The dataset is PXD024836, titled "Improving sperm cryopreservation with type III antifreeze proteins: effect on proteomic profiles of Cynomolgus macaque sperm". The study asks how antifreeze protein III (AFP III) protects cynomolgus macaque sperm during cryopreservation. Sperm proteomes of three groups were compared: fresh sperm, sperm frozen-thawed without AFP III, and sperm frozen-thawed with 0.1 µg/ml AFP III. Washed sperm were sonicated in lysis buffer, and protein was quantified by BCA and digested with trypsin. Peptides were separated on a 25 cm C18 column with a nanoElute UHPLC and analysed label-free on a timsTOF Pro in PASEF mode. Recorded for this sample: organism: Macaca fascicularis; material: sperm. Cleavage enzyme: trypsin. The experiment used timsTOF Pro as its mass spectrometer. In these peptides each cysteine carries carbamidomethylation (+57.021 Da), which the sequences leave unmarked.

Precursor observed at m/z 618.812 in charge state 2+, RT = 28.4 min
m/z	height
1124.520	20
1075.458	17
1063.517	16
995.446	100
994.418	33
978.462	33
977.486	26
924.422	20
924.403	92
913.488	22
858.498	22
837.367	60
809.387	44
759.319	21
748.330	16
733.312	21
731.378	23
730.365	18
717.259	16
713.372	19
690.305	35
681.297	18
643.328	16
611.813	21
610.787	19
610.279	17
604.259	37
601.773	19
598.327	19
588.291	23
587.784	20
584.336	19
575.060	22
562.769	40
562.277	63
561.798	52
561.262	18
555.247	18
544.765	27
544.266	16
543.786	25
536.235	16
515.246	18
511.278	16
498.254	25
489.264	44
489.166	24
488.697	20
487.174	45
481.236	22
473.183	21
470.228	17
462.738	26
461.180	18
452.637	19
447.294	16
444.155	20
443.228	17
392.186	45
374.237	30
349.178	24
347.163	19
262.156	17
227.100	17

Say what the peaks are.
690.31 y6, 837.37 y7, 924.42 y8, 995.45 y9, 562.28 y10(2+)

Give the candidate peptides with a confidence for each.
LKASFAPMEDK
Confidence: secure, 99%

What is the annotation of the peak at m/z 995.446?
m/z 995.446 is y9: the last 9 residues (ASFAPMEDK), charge 1+.

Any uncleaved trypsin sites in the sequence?
No cut occurred after K2, so the count is 1.

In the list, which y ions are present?
y6, y7, y8, y9 and y10.